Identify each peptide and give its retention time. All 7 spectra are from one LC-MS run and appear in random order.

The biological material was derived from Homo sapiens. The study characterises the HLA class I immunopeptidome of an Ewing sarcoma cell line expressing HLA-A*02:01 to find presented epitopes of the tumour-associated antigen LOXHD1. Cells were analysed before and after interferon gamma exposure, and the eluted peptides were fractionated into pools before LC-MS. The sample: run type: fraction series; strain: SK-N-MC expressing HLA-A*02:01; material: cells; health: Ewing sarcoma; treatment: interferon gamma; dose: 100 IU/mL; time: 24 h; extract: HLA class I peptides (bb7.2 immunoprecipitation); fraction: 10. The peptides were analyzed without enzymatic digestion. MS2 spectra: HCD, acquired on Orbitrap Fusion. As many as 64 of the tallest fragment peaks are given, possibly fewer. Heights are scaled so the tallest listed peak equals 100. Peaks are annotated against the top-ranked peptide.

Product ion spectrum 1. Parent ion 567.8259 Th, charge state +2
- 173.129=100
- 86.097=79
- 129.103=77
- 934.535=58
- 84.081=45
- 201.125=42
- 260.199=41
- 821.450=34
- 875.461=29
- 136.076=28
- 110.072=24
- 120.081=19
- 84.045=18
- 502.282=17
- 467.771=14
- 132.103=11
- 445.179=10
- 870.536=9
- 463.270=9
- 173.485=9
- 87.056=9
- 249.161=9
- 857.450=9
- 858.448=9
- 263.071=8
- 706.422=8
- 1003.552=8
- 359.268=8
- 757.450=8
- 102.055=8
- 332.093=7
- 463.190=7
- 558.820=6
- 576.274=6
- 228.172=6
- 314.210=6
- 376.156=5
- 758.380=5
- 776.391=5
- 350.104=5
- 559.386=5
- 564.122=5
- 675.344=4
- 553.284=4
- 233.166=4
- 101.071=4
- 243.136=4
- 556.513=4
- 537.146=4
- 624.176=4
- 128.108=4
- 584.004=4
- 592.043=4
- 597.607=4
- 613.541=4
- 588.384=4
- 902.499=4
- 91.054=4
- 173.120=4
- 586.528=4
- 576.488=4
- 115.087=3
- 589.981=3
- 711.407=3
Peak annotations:
ion	m/z
immonium K-NH3	84.081
immonium L/I	86.097
y1	132.103
a2	173.129
b2	201.125
VK internal	228.172
y2	260.199
DM(+15.99) internal	263.071
b3	314.210
DM(+15.99)S-H2O internal	332.093
DM(+15.99)S internal	350.104
y3	359.268
LDM(+15.99) internal	376.156
LDM(+15.99)S internal	463.190
y8(2+)	467.771
b9(2+)	502.282
precursor-H2O(2+)	558.820
y5	559.386
b5	576.274
y6	706.422
y7-CH4SO	757.450
b7-H2O	758.380
b7	776.391
y7	821.450
b8-H2O	857.450
b8-H2O iso1	858.448
y8-CH4SO	870.536
b8	875.461
y8	934.535
b9	1003.552
Putative peptide: SLLDM(+15.99)SLVKL
Chance of being right: 99%
Alternatives: nothing close
tR = 86.1 min

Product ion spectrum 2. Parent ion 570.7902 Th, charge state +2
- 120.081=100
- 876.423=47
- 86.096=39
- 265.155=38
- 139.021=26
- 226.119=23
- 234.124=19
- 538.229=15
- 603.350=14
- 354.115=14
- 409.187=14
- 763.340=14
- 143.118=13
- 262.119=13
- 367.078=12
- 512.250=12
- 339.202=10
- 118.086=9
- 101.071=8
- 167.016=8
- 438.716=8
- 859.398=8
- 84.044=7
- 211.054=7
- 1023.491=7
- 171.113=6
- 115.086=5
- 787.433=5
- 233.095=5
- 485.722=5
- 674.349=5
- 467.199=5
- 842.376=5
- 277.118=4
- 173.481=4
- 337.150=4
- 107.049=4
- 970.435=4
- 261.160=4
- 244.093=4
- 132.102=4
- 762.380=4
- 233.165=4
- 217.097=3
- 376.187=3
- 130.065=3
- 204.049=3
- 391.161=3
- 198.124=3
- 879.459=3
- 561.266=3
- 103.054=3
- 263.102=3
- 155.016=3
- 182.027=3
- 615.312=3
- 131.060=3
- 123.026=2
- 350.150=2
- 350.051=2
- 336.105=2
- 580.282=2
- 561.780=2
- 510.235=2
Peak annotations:
ion	m/z
immonium E-H2O	84.044
immonium L/I	86.096
immonium Q	101.071
y1	118.086
immonium F	120.081
PQ-CO internal	198.124
PQ internal	226.119
IF-CO internal	233.165
a2	234.124
IF internal	261.160
b2	262.119
y2	265.155
FE internal	277.118
PQI internal	339.202
b3	409.187
a4	510.235
b4	538.229
precursor-H2O(2+)	561.780
y5	603.350
b6	763.340
b7-NH3	859.398
b7	876.423
y7	879.459
b8	1023.491
Putative peptide: NFFEPQIFV
Chance of being right: 99%
Alternatives: nothing close
tR = 109.8 min

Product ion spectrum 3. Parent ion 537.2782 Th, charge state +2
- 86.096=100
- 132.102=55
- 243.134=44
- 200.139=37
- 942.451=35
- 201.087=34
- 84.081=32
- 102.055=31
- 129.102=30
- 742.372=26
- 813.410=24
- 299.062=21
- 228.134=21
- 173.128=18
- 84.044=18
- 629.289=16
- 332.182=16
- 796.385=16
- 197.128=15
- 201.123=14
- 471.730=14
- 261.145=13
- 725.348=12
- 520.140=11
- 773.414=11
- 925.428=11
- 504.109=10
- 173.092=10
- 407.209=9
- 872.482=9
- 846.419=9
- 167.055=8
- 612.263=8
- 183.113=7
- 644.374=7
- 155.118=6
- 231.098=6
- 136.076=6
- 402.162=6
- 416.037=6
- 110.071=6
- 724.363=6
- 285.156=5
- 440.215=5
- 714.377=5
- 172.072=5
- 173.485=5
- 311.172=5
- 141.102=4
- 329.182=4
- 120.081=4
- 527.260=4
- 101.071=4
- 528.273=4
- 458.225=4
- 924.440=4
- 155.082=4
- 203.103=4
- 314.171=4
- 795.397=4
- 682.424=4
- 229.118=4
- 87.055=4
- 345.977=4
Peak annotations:
ion	m/z
immonium E-H2O	84.044
immonium L/I	86.096
a1	87.055
immonium E	102.055
y1	132.102
NG internal	172.072
AE-CO internal	173.092
a2	200.139
AE internal	201.087
TE-CO internal	203.103
b2	228.134
TE internal	231.098
y2-H2O	243.134
y2	261.145
NGI internal	285.156
b3-H2O	311.172
y3-H2O	314.171
b3	329.182
y3	332.182
TENG internal	402.162
b4-H2O	440.215
b4	458.225
precursor-H2O(2+)	528.273
b6-NH3	612.263
b6	629.289
a7	714.377
b7-H2O	724.363
b7-NH3	725.348
b7	742.372
b8-H2O	795.397
b8-NH3	796.385
b8	813.410
y8	846.419
b9-H2O	924.440
b9-NH3	925.428
b9	942.451
Putative peptide: NITENGIAEL
Chance of being right: 99%
Alternatives: nothing close
tR = 72.4 min

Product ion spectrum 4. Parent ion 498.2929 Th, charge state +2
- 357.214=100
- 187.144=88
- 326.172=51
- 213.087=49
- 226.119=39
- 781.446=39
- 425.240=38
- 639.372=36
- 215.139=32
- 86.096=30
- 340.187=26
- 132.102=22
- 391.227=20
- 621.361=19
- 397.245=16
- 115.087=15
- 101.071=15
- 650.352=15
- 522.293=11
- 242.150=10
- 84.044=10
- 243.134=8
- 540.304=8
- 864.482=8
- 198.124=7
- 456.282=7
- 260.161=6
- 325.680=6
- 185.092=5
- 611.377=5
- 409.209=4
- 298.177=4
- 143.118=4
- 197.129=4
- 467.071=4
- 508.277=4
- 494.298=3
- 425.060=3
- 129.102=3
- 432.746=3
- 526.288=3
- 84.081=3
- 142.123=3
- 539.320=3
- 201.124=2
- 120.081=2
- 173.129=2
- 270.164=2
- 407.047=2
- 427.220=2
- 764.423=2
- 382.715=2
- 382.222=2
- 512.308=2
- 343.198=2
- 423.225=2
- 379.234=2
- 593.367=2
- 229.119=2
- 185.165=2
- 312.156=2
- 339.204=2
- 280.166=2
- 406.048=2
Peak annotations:
ion	m/z
immonium Q-NH3	84.044
immonium L/I	86.096
immonium Q	101.071
y1	132.102
PD-CO internal	185.092
a2	187.144
b2-H2O	197.129
PQ-CO internal	198.124
DL-CO internal	201.124
PD internal	213.087
b2	215.139
PQ internal	226.119
DL internal	229.119
y2-H2O	242.150
y2-NH3	243.134
y2	260.161
LPD internal	326.172
y3-H2O	339.204
y3-NH3	340.187
y3	357.214
b4-H2O	409.209
PDLV internal	425.240
b4	427.220
y4	456.282
a5	512.308
b5-H2O	522.293
b5	540.304
a6	611.377
b6-H2O	621.361
b6	639.372
PDLVPQ internal	650.352
y7-NH3	764.423
y7	781.446
b8	864.482
Putative peptide: TLPDLVPQL
Chance of being right: 99%
Alternatives: nothing close
tR = 99.1 min

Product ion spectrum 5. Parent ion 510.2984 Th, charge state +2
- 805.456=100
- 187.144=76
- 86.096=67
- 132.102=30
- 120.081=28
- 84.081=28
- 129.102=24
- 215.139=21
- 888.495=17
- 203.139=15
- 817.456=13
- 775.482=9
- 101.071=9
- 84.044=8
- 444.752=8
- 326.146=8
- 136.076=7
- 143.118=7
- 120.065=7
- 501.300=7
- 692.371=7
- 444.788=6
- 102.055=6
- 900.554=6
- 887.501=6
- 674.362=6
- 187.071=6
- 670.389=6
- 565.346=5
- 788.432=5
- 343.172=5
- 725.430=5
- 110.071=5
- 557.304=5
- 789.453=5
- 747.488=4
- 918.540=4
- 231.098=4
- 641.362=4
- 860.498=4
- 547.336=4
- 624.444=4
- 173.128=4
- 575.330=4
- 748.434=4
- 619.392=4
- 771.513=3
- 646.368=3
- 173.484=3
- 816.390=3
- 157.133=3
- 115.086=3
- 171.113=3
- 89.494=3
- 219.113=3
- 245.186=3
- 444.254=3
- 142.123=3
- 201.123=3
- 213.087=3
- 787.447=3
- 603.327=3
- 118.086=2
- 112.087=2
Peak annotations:
ion	m/z
immonium E-H2O	84.044
immonium L/I	86.096
immonium E	102.055
immonium R-NH3	112.087
immonium F	120.081
y1	132.102
LG-CO internal	143.118
LG internal	171.113
GE internal	187.071
a2	187.144
y2	203.139
b2	215.139
FA internal	219.113
GER internal	343.172
b8(2+)	444.752
b5	557.304
y5	619.392
b6	670.389
y6	748.434
y7-H2O	787.447
y7-NH3	788.432
y7	805.456
b7	817.456
a8	860.498
b8	888.495
y8	918.540
Putative peptide: TLGERIFAL
Chance of being right: 99%
Alternatives: nothing close
tR = 80.9 min

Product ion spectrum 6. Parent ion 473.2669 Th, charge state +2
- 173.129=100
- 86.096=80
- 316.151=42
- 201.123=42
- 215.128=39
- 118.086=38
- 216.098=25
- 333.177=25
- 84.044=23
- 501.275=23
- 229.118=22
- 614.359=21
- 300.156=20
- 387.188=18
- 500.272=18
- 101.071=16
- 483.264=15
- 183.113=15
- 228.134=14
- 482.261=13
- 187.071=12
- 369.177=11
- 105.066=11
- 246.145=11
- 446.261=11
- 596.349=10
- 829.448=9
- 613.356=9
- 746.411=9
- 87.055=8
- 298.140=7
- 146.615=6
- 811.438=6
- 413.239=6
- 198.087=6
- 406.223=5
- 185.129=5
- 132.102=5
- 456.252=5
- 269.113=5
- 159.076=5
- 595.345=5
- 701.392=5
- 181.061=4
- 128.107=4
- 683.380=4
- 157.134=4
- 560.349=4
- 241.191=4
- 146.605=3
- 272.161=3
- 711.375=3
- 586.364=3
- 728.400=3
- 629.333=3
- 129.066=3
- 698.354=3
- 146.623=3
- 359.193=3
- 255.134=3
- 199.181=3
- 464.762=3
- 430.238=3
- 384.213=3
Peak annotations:
ion	m/z
immonium Q-NH3	84.044
immonium L/I	86.096
immonium Q	101.071
y1	118.086
AL-CO internal	157.134
DA-CO internal	159.076
a2	173.129
b2-H2O	183.113
AL internal	185.129
DA internal	187.071
SQ-H2O internal	198.087
b2	201.123
SQ internal	216.098
y2-H2O	228.134
y2-NH3	229.118
y2	246.145
b3-H2O	298.140
LDA internal	300.156
b3	316.151
y3	333.177
a4	359.193
b4-H2O	369.177
b4	387.188
LDAL internal	413.239
y4	446.261
b5-H2O	482.261
b5	500.272
b6-H2O	595.345
b6	613.356
Putative peptide: SLDALLSQV
Chance of being right: 99%
Alternatives: nothing close
tR = 95.8 min

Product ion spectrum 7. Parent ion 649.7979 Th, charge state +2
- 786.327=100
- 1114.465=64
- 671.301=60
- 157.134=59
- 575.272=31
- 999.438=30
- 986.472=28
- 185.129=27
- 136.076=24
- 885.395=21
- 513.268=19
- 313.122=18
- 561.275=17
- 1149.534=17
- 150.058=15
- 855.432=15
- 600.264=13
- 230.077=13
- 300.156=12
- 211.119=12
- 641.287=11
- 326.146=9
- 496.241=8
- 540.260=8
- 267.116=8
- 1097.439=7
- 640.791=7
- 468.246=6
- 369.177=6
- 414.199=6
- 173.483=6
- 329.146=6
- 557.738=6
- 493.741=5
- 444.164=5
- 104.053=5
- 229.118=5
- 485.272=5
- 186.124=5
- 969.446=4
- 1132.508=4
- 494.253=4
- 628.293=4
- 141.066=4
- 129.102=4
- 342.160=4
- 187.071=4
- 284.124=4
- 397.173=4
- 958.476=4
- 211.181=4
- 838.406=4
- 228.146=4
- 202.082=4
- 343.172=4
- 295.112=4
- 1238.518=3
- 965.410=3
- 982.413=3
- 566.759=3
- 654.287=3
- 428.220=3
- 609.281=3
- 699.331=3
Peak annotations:
ion	m/z
immonium M	104.053
immonium Y	136.076
y1	150.058
a2	157.134
b2	185.129
DA internal	187.071
DN-CO internal	202.082
AR internal	228.146
LD internal	229.118
DN internal	230.077
y2-H2O	295.112
b3	300.156
y2	313.122
DNV internal	329.146
DAR internal	343.172
b4-NH3	397.173
b4	414.199
b8(2+)	428.220
y3	444.164
a5	485.272
b9(2+)	493.741
b5-NH3	496.241
b5	513.268
y9(2+)	557.738
b10-NH3(2+)	566.759
b10(2+)	575.272
y4	600.264
b6	628.293
precursor-H2O(2+)	640.791
precursor-NH3(2+)	641.287
y5	671.301
b7	699.331
y6	786.327
b8-NH3	838.406
b8	855.432
y7	885.395
a9	958.476
b9-NH3	969.446
y8-NH3	982.413
b9	986.472
y8	999.438
y9-NH3	1097.439
y9	1114.465
b10-NH3	1132.508
b10	1149.534
Putative peptide: ALDNVDARMYM
Chance of being right: 99%
Alternatives: nothing close
tR = 65.1 min